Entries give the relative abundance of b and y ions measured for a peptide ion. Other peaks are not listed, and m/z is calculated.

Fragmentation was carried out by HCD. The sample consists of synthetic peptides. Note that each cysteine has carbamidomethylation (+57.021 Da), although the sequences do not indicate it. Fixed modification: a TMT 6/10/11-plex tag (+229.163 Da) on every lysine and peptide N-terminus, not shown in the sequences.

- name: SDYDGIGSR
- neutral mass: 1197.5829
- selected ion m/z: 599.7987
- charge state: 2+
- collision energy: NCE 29
175.119: 0.120 [y1]
262.151: 0.010 [y2]
317.202: 0.030 [b1]
319.172: 0.020 [y3]
432.229: 0.280 [b2]
489.278: 1.000 [y5]
595.292: 0.040 [b3]
604.305: 0.010 [y6]
710.319: 0.890 [b4]
767.368: 0.350 [y7]
880.425: 0.150 [b6]
882.395: 0.040 [y8]
937.446: 0.080 [b7]
1024.479: 0.090 [b8]

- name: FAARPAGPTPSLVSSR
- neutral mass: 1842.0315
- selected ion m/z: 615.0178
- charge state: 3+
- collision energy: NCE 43
175.119: 1.000 [y1]
262.151: 0.189 [y2]
281.171: 0.032 [y5²⁺]
338.211: 0.337 [b4²⁺]
349.183: 0.253 [y3]
373.214: 0.168 [y7²⁺]
377.239: 0.453 [b1]
386.737: 0.021 [b5²⁺]
422.256: 0.053 [b6²⁺]
448.276: 0.769 [b2]
450.766: 0.211 [b7²⁺]
472.264: 0.032 [y9²⁺]
499.293: 0.042 [b8²⁺]
519.313: 0.505 [b3]
549.817: 0.442 [b9²⁺]
561.336: 0.211 [y5]
584.820: 0.074 [y12²⁺]
598.343: 0.074 [b10²⁺]
641.859: 0.947 [b11²⁺]
648.367: 0.305 [y6]
675.414: 0.116 [b4]
698.401: 0.442 [b12²⁺]
733.907: 0.168 [y15²⁺]
745.420: 0.926 [y7]
747.935: 0.084 [b13²⁺]
791.451: 0.053 [b14²⁺]
834.967: 0.116 [b15²⁺]
846.468: 0.105 [y8]
900.525: 0.053 [b7]
943.521: 0.232 [y9]
1000.542: 0.242 [y10]
1071.579: 0.126 [y11]
1098.626: 0.032 [b9]
1168.632: 0.453 [y12]
1282.711: 0.021 [b11]

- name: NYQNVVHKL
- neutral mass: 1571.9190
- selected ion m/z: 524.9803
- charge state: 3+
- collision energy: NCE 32
313.713: 0.579 [y3²⁺]
344.213: 0.079 [b1]
363.247: 0.158 [y4²⁺]
412.781: 0.026 [y5²⁺]
489.360: 0.605 [y2]
507.276: 0.184 [b2]
542.790: 0.158 [b7²⁺]
626.419: 1.000 [y3]
635.335: 0.290 [b3]
725.487: 0.342 [y4]
749.378: 0.684 [b4]
848.446: 0.368 [b5]
947.515: 0.237 [b6]

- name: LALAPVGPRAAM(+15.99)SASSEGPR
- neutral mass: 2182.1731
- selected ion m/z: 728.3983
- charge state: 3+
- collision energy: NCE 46
175.119: 0.320 [y1]
272.172: 0.120 [y2]
329.193: 0.930 [y3]
343.254: 0.600 [b1]
414.291: 0.920 [b2]
458.236: 0.080 [y4]
527.375: 0.750 [b3]
545.268: 0.110 [y5]
552.858: 0.070 [b9²⁺]
598.413: 1.000 [b4]
623.895: 0.020 [b11²⁺]
632.300: 0.070 [y6]
695.465: 0.070 [b5]
703.337: 0.250 [y7]
790.369: 0.170 [y8]
794.534: 0.100 [b6]
851.555: 0.070 [b7]

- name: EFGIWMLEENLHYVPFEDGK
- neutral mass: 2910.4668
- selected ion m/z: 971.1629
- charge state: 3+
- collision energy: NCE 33
359.213: 0.060 [b1]
376.276: 0.050 [y1]
433.297: 0.310 [y2]
461.248: 0.030 [y6²⁺]
506.281: 0.020 [b2]
548.324: 0.060 [y3]
563.303: 0.030 [b3]
660.843: 0.080 [y9²⁺]
676.387: 0.120 [b4]
677.367: 0.070 [y4]
774.406: 0.020 [y11²⁺]
824.435: 0.040 [y5]
838.928: 0.010 [y12²⁺]
862.466: 0.110 [b5]
864.935: 0.430 [b12²⁺]
921.488: 1.000 [y6]
946.466: 0.280 [b13²⁺]
993.507: 0.120 [b6]
996.000: 0.250 [b14²⁺]
1020.556: 0.250 [y7]
1106.591: 0.070 [b7]
1118.551: 0.020 [y16²⁺]
1183.620: 0.130 [y8]
1235.633: 0.050 [b8]
1320.679: 0.030 [y9]
1364.676: 0.020 [b9]
1478.719: 0.040 [b10]
1591.803: 0.060 [b11]

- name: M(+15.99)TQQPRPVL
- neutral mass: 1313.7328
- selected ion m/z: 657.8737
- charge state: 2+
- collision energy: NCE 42
231.170: 0.170 [y2]
328.223: 0.480 [y3]
377.206: 0.100 [b1]
478.253: 0.060 [b2]
484.324: 0.030 [y4]
494.266: 0.050 [b6²⁺]
581.377: 0.380 [y5]
606.312: 0.100 [b3]
709.436: 0.110 [y6]
734.370: 0.140 [b4]
837.494: 1.000 [y7]
938.542: 0.370 [y8]

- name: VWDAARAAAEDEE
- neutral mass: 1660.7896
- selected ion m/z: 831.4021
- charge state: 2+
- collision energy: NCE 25
148.060: 0.010 [y1]
329.239: 0.180 [b1]
392.130: 0.020 [y3]
464.764: 0.040 [b6²⁺]
500.282: 0.020 [b7²⁺]
515.318: 0.040 [b2]
521.173: 0.020 [y4]
535.801: 0.060 [b8²⁺]
571.319: 0.040 [b9²⁺]
592.210: 0.020 [y5]
630.345: 0.500 [b3]
635.841: 0.180 [b10²⁺]
693.354: 1.000 [b11²⁺]
701.382: 0.040 [b4]
757.875: 0.280 [b12²⁺]
1032.459: 0.310 [y10]
1147.486: 0.030 [y11]

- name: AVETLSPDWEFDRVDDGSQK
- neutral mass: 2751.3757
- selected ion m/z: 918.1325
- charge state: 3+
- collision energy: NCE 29
301.207: 0.375 [b1]
376.276: 0.375 [y1]
400.276: 0.250 [b2]
529.318: 0.250 [b3]
567.309: 0.500 [y8²⁺]
630.366: 0.250 [b4]
648.388: 0.875 [y4]
698.357: 0.250 [y10²⁺]
743.450: 0.250 [b5]
763.415: 0.375 [y5]
830.482: 0.375 [b6]
855.918: 1.000 [y12²⁺]
878.442: 0.125 [y6]
961.958: 0.250 [y14²⁺]
995.491: 0.375 [b15²⁺]
1005.474: 0.125 [y15²⁺]
1042.562: 0.500 [b8]
1053.005: 0.875 [b16²⁺]
1062.016: 0.125 [y16²⁺]
1112.540: 0.250 [y17²⁺]
1177.061: 0.125 [y18²⁺]
1226.595: 0.125 [y19²⁺]

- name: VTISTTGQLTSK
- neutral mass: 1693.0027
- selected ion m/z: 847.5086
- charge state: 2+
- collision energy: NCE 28
329.239: 1.000 [b1]
376.276: 0.310 [y1]
430.286: 0.530 [b2]
463.308: 0.350 [y2]
543.370: 0.640 [b3]
564.355: 0.410 [y3]
630.402: 0.300 [b4]
677.440: 0.230 [y4]
683.393: 0.020 [y11²⁺]
731.450: 0.220 [b5]
805.498: 0.110 [y5]
832.498: 0.330 [b6]
862.520: 0.410 [y6]
889.519: 0.100 [b7]
963.567: 0.250 [y7]
1017.578: 0.190 [b8]
1064.615: 0.190 [y8]
1130.662: 0.140 [b9]
1151.647: 0.590 [y9]
1231.710: 0.110 [b10]
1264.731: 0.180 [y10]
1318.742: 0.040 [b11]
1365.779: 0.450 [y11]

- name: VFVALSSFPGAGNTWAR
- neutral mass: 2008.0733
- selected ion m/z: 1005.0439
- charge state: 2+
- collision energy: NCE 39
175.119: 0.280 [y1]
246.156: 0.050 [y2]
329.239: 1.000 [b1]
432.235: 0.090 [y3]
476.307: 0.970 [b2]
533.283: 0.050 [y4]
575.375: 0.640 [b3]
646.413: 0.620 [b4]
647.326: 0.010 [y5]
704.347: 0.050 [y6]
759.497: 0.230 [b5]
775.385: 0.030 [y7]
832.406: 0.040 [y8]
846.529: 0.140 [b6]
929.459: 0.340 [y9]
933.561: 0.080 [b7]
1076.527: 0.110 [y10]
1080.629: 0.040 [b8]
1163.559: 0.120 [y11]
1250.591: 0.270 [y12]
1363.675: 0.180 [y13]
1434.712: 0.250 [y14]
1533.781: 0.100 [y15]
1680.849: 0.140 [y16]

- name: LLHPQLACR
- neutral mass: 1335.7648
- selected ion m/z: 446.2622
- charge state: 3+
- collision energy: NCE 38
175.119: 0.150 [y1]
297.202: 0.060 [b3²⁺]
335.150: 0.060 [y2]
343.254: 0.770 [b1]
372.695: 0.180 [y6²⁺]
406.187: 0.230 [y3]
409.758: 0.070 [b5²⁺]
456.338: 1.000 [b2]
466.300: 0.030 [b6²⁺]
519.271: 0.550 [y4]
593.397: 0.270 [b3]
647.329: 0.390 [y5]
744.382: 0.300 [y6]